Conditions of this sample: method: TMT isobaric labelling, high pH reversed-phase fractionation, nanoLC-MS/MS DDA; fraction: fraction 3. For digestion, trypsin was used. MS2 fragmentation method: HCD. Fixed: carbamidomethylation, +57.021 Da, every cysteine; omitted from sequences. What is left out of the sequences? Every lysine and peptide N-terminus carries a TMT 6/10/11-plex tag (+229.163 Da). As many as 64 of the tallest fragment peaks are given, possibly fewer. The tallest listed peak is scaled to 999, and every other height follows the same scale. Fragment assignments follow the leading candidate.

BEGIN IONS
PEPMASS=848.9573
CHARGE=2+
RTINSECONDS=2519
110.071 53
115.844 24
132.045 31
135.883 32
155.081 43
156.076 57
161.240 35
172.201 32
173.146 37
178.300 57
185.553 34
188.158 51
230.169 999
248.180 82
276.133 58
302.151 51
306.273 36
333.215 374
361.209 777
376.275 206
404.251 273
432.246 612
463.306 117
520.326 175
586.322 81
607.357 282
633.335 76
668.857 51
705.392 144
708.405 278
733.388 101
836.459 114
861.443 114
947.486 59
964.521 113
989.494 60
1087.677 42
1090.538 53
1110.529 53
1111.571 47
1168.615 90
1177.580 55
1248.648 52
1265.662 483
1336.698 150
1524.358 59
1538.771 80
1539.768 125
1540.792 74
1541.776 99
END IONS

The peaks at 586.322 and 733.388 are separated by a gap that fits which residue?
Observed 147.066, residue mass 147.068, matched to phenylalanine (F).

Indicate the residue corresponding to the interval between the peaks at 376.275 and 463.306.
Taking the difference yields 87.031, in agreement with serine (S), residue mass 87.032.

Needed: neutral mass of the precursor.
Mass (neutral) 1695.900 Da, computed as (m/z − 1.00728) × 2.

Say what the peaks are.
155.081 is int. PG, 230.169 is intact tag, 276.133 is int. FQ, 302.151 is int. PGF, 333.215 is a1, 361.209 is b1, 376.275 is y1, 404.251 is a2, 432.246 is b2, 463.306 is y2, 520.326 is y3, 586.322 is b4, 607.357 is y4, 633.335 is y10(2+), 668.857 is y11(2+), 705.392 is a5, 708.405 is y5, 733.388 is b5, 836.459 is y6, 861.443 is b6, 947.486 is y7-17, 964.521 is y7, 989.494 is b7, 1168.615 is y9, 1177.580 is b9, 1248.648 is y10-17, 1265.662 is y10, 1336.698 is y11

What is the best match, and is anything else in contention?
MAPGFQQTSGSK (0.99)

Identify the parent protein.
Glycerophosphodiester phosphodiesterase domain-containing protein 5 (Gdpd5, Q640M6, Mus musculus), residues 404 to 415.

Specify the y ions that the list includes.
y1, y2, y3, y4, y5, y6, y7, y9, y10 and y11.